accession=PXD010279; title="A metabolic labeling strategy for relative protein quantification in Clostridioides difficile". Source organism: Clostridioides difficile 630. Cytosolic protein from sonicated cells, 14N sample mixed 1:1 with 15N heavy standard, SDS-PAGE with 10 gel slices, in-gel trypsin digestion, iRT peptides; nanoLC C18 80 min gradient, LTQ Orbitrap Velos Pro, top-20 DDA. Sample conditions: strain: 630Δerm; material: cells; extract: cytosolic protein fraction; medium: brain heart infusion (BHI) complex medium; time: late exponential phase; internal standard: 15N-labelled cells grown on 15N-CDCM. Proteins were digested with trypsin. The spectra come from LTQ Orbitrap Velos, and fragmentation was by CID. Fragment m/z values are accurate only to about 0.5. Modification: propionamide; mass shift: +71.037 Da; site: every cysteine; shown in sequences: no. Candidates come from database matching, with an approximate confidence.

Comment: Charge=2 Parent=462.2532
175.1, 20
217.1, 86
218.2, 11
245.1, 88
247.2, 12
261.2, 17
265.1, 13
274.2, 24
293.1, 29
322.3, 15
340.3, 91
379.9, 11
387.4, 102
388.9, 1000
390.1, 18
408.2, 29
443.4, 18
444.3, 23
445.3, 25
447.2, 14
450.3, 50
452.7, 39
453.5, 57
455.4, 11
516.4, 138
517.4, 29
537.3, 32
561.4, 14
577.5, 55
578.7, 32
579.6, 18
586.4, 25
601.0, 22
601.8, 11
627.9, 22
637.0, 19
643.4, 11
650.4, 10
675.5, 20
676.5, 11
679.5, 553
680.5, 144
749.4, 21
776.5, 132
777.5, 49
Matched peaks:
y1	175.1
y2	274.2
y3	387.4
y4	516.4
y5	679.5
y5++	340.3
y6	776.5
y6++	388.9
b2	245.1
b3	408.2
b4	537.3
b5	650.4
b6	749.4
a2	217.1
precursor-H2O++	453.5
y4 13C	517.4
y5 13C	680.5
y6 13C	777.5
Suggested sequence: FPYEIVR
Confidence: 99%
Modified residues: none
Molecular formula: C45H66N10O11
Share of listed intensity explained: 82%
Bonds covered: 6 of 6
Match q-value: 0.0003
Residues the ladder does not order: none